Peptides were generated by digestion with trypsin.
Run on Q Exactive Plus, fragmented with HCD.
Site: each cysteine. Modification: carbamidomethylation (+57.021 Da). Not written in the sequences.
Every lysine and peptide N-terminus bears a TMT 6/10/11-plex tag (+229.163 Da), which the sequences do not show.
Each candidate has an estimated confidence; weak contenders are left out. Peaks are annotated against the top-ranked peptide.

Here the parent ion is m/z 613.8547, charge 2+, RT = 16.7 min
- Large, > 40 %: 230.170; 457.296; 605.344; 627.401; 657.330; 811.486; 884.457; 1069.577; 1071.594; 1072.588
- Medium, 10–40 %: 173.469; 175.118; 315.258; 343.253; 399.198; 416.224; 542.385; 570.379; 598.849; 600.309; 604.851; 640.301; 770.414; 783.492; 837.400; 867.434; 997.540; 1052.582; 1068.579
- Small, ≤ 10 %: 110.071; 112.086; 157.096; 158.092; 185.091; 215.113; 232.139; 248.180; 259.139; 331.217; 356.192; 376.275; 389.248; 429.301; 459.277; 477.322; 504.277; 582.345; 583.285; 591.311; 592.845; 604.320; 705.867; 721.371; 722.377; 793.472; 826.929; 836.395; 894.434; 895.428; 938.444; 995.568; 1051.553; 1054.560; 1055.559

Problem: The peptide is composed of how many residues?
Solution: Residue count: 10.

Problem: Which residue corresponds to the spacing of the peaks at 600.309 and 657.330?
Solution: Observed difference: 57.021. Matching residue: glycine (G). Residue mass: 57.021.

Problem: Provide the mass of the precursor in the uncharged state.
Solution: Neutral mass: 1225.695 Da; formula: (m/z − 1.00728) × 2.

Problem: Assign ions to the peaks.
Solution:
| m/z | ion |
|---|---|
| 175.118 | y1 |
| 232.139 | y2 |
| 416.224 | y4 |
| 600.309 | y6 |
| 657.330 | y7 |
| 770.414 | y8 |
| 884.457 | y9 |
| 343.253 | b1 |
| 457.296 | b2 |
| 570.379 | b3 |
| 627.401 | b4 |
| 811.486 | b6 |
| 995.568 | b8 |
| 1052.582 | b9 |
| 158.092 | y1-NH3 |
| 215.113 | y2-NH3 |
| 399.198 | y4-NH3 |
| 583.285 | y6-NH3 |
| 640.301 | y7-NH3 |
| 867.434 | y9-NH3 |
| 793.472 | b6-H2O |
| 315.258 | a1 |
| 429.301 | a2 |
| 542.385 | a3 |
| 783.492 | a6 |
| 604.851 | p-H2O^2 |
| 605.344 | p-NH3^2 |
| 157.096 | internal-PS-CO |
| 185.091 | internal-PS |
| 112.086 | immonium R-NH3 |
| 230.170 | tag ion |

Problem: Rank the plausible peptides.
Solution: LNIGPSPSGR
Conf.: confident, 99%
Probable co-eluting peptide: TAGFDDTIR [z=2] - y3 389.248, b3 459.277, y4 504.277, b5 721.371, b6 836.395, y8 894.434